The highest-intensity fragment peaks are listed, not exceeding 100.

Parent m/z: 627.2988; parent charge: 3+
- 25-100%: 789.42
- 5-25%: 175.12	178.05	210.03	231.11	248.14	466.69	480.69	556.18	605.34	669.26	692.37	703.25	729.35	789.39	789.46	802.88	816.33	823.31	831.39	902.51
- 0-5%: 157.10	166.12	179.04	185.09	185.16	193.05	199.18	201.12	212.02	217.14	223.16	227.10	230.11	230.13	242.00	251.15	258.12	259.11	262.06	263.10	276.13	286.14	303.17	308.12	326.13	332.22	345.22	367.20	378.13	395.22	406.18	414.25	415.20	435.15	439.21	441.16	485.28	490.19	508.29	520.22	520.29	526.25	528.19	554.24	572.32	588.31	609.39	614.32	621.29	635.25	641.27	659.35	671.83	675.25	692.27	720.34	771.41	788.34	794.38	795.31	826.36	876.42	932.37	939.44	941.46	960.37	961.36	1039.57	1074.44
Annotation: [(175.12, "y1 +R"), (345.22, "y3 +GI"), (508.29, "y4 +Y"), (605.34, "y5 +P"), (303.17, "y5++"), (692.37, "y6 +S"), (789.42, "y7 +P"), (395.22, "y7++"), (902.51, "y8 +L"), (1039.57, "y9 +H"), (520.29, "y9++"), (614.32, "y11++ +GM"), (671.83, "y12++ +D"), (729.35, "y13++ +D"), (802.88, "y14++ +F"), (876.42, "y15++ +F"), (276.13, "b2 +QF"), (588.31, "y5-NH3"), (771.41, "y7-H2O"), (720.34, "y13-H2O++"), (258.12, "b2-H2O"), (259.11, "b2-NH3"), (406.18, "b3-NH3"), (520.22, "b4-H2O"), (635.25, "b5-H2O"), (692.27, "b6-H2O"), (823.31, "b7-H2O"), (960.37, "b8-H2O"), (961.36, "b8-NH3"), (480.69, "b8-H2O++"), (1074.44, "b9-NH3"), (788.34, "b14-NH3++"), (248.14, "a2"), (621.29, "prec-H2O+++"), (157.10, "PS-CO internal"), (185.09, "PS internal"), (223.16, "HL-CO internal"), (251.15, "HL internal"), (263.10, "FD internal"), (326.13, "GMH internal"), (378.13, "FDD internal"), (435.15, "FDDG internal"), (439.21, "GMHL internal"), (441.16, "DGMH internal")]
Assignment: QFFDDGMHLPSPYGIR
Assignment confidence: almost certain, 99%
Lower-ranked matches: none
Calculated mass: 1878.8723 Da
Backbone bonds with an ion: 13 of 15
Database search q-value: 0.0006
Protein match: Aerobic glycerol-3-phosphate dehydrogenase (glpD, P13035)
Protein positions: 212-227
Species: Escherichia coli

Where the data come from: The sample was prepared from Escherichia coli. Experimental condition: run type: fraction series; strain: K12; material: affinity pull-down eluate from cell lysate; genotype: SPA-tagged rpoB; treatment: anti-FLAG pull-down, bait RpoB; extract: sulfo-SDA crosslinked tryptic peptides, peptide size exclusion fraction; fraction: SEC fraction 10. Protein digestion was performed with trypsin. The experiment used Orbitrap Fusion Lumos as its mass spectrometer.